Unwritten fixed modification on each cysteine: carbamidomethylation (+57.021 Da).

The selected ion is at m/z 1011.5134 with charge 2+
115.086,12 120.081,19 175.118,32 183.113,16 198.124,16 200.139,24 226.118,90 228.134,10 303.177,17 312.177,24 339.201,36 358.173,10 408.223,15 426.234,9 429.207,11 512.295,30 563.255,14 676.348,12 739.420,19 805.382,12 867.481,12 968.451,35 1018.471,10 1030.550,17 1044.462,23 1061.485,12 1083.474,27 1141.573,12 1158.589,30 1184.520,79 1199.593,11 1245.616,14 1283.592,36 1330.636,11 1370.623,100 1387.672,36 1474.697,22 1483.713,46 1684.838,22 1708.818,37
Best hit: LSIPQLSVTDYEIMEQR (prob. 0.99)
Modifications: none
Theoretical neutral mass: 2021.0139 Da
Error: -0.8 ppm
Bond coverage: 12 of 16
Order not shown by the fragments: L1-I3, P4-Q5, M14-E15
Fragment ions: 175.118 = y1, 303.177 = y2, 563.255 = y4, 676.348 = y5, 805.382 = y6, 968.451 = y7, 1083.474 = y8, 1184.520 = y9, 1283.592 = y10, 1370.623 = y11, 1483.713 = y12, 1708.818 = y14, 183.113 = b2-H2O, 198.124 = int. PQ-CO, 226.118 = int. PQ, 339.201 = int. IPQ, 426.234 = int. SIPQ

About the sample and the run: Digestion protease: trypsin. Note that the instrument was Orbitrap Fusion Lumos.